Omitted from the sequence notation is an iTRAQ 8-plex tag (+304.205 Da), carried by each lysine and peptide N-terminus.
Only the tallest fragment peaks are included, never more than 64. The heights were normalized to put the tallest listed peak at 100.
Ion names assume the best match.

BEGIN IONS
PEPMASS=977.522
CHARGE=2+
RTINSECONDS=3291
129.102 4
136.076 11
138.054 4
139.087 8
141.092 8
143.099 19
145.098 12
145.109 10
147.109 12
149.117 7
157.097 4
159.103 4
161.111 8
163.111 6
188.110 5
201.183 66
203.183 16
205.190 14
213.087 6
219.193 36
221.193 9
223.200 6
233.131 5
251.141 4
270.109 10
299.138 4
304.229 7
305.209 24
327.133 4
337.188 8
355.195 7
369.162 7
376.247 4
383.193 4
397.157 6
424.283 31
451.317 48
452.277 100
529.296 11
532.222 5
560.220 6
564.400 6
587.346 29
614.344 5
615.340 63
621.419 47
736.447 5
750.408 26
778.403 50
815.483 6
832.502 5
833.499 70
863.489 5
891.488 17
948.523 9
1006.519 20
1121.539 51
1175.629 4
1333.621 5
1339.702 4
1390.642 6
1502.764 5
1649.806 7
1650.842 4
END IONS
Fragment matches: 136.08 [imm Y] | 213.09 [internal-DP] | 270.11 [internal-PDG] | 299.14 [internal-YY-CO] | 305.21 [whole tag] | 327.13 [internal-YY] | 383.19 [internal-PDGL] | 424.28 [a(1)] | 451.32 [y(1)] | 452.28 [b(1)] | 564.40 [y(2)] | 587.35 [a(2)] | 615.34 [b(2)] | 621.42 [y(3)] | 736.45 [y(4)] | 750.41 [a(3)] | 778.40 [b(3)] | 815.48 [y(5)-H2O] | 833.50 [y(5)] | 863.49 [a(4)] | 891.49 [b(4)] | 948.52 [y(6)] | 1006.52 [b(5)] | 1121.54 [b(6)] | 1333.62 [b(8)] | 1339.70 [y(9)] | 1390.64 [b(9)] | 1502.76 [y(10)]
Best hit: FYYIDDPDGLK 99%
Modifications: only the fixed ones
Elemental formula: C78[13C]14H136N18[15N]2O26
Calculated monoisotopic mass: 1953.0345 Da
Intensity explained: 66%
Cleavages seen: 10 of 10
Organism: Bos taurus

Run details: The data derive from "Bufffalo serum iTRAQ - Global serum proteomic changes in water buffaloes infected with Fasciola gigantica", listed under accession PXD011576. The sample under study is from Bos taurus. Conditions of this sample: material: serum; extract: abundant protein depletion (ProteoMiner), tryptic peptides. Proteins were proteolysed with trypsin. Fragmentation: HCD; instrument: LTQ Orbitrap.